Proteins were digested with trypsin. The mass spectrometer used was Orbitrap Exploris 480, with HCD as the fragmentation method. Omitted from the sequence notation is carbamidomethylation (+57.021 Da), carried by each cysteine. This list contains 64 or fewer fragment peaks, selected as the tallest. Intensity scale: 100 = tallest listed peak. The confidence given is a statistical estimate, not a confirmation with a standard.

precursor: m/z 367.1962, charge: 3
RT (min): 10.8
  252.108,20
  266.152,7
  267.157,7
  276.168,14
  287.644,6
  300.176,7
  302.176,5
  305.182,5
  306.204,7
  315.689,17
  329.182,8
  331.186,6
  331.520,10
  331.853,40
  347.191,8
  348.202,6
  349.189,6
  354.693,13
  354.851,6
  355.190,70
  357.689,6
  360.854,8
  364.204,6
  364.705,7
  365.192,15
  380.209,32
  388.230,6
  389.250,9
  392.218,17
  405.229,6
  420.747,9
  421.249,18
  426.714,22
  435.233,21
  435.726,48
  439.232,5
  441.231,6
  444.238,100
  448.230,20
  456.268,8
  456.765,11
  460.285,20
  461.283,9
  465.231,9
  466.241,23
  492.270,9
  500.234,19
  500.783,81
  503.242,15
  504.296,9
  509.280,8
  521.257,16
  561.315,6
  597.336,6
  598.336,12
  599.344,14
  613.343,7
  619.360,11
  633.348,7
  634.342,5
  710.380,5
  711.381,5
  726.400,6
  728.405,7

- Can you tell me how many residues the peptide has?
  Peptide length = 10 residues.

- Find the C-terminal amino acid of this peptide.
  K, lysine.

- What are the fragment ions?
  y3+ = 305.182; y4+ = 392.218; y5+ = 521.257; y6+ = 634.342; y9+++ = 329.182; b2+ = 252.108; b3+ = 365.192; b4+ = 466.241; b6++ = 354.693; y5-H2O+ = 503.242; b4-H2O+ = 448.230; b5-H2O+ = 561.315

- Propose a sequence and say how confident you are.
  NHLTIESTGK
Confidence in the match: 0.99